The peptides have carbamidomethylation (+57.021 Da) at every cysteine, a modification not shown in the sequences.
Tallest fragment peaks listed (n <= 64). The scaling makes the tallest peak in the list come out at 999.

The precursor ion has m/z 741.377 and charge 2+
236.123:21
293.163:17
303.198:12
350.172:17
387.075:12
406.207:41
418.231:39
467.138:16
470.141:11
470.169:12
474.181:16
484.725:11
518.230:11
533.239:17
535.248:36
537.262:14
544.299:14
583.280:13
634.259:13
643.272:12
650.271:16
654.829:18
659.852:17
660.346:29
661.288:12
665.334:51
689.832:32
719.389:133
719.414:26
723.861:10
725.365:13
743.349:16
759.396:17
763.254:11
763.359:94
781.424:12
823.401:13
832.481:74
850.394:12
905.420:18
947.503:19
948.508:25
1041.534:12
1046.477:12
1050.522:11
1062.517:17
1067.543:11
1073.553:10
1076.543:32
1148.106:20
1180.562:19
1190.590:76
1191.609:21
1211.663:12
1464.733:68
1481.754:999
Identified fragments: 303.20 is y3 +GVK, 418.23 is y4 +D, 719.39 is y7 +STI, 832.48 is y8 +I, 947.50 is y9 +D, 1076.54 is y10 +E, 1190.59 is y11 +N, 659.85 is y12++ +K, 406.21 is b3 +YKN, 535.25 is b4 +E, 650.27 is b5 +D, 763.36 is b6 +I, 850.39 is b7 +S, 518.23 is b4-NH3, 1481.75 is parent
Proposed peptide: YKNEDISTIDGVK (99%)
Molecular formula: C64H104N16O24; Calculated monoisotopic mass: 1480.7409 Da; Matched intensity: 69%; Bond coverage: 9 of 12; Precursor neutral mass: 1480.739 Da

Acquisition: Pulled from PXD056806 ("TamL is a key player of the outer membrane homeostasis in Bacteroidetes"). Sample: Flavobacterium johnsoniae. Recorded for this sample: medium: CYE medium. Enzymatic digestion was performed using trypsin. MS instrument: timsTOF Pro.